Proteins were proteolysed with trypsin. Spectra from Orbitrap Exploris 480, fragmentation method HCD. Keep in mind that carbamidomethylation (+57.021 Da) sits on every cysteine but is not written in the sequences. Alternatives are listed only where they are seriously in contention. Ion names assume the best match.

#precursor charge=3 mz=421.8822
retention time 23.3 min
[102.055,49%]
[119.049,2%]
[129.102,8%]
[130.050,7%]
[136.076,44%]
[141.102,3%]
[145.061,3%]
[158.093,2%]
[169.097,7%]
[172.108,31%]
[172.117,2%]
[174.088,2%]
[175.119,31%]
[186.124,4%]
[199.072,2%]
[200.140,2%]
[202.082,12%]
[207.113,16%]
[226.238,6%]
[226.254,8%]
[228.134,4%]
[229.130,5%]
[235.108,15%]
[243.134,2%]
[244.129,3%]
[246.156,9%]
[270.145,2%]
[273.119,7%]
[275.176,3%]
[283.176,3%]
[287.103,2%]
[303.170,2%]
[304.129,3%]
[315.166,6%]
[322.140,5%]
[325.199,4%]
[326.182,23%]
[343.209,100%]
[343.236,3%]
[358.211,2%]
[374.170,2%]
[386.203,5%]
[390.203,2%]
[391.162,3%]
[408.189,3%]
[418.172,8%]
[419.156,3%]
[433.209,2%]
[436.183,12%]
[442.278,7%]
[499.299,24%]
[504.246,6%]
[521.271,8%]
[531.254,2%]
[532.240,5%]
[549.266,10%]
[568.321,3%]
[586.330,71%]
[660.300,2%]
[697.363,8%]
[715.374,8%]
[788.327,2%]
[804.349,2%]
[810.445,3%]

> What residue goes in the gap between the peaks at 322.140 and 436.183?
Measured gap 114.043 versus residue mass 114.043: a match to asparagine (N).

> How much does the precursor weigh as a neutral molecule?
1262.625 Da, i.e. (m/z − 1.00728) × 3.

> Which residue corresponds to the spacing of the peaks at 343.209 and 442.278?
The residue matching the gap of 99.069 is valine (V), residue mass 99.068.

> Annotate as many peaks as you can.
343.209 (y3), 586.330 (y6), 102.055 (Imm-E), 136.076 (Imm-Y), 172.108 (y3(2+)), 175.119 (y1), 499.299 (y5), 326.182 (y3-NH3), 207.113 (a2), 235.108 (b2), 202.082 (int SN), 436.183 (b4), 549.266 (b5), 246.156 (y2), 715.374 (y7), 697.363 (y7-H2O), 521.271 (a5), 418.172 (b4-H2O), 442.278 (y4), 273.119 (int ASN), 169.097 (int PA), 315.166 (int SNL), 322.140 (b3), 532.240 (b5-NH3), 386.203 (int ASNL), 229.130 (y2-NH3), 325.199 (y3-H2O), 228.134 (int NL), 304.129 (b3-H2O), 145.061 (int SG), 408.189 (a4), 810.445 (y8-H2O), 141.102 (int PA-CO), 244.129 (int SGV), 568.321 (y6-H2O), 419.156 (b4-NH3), 660.300 (b6-H2O), 531.254 (b5-H2O), 243.134 (int LE), 158.093 (y1-NH3), 174.088 (int SN-CO), 804.349 (b8-H2O), 200.140 (int NL-CO)

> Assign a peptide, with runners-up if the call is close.
YASNLESGVPAR [secure]

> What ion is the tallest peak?
m/z 343.209 = y3; the last 3 residues (PAR), charge 1+.

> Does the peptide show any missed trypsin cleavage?
No missed cleavages.

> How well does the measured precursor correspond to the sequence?
With a calculated m/z of 421.8824, the error comes to -0.6 ppm.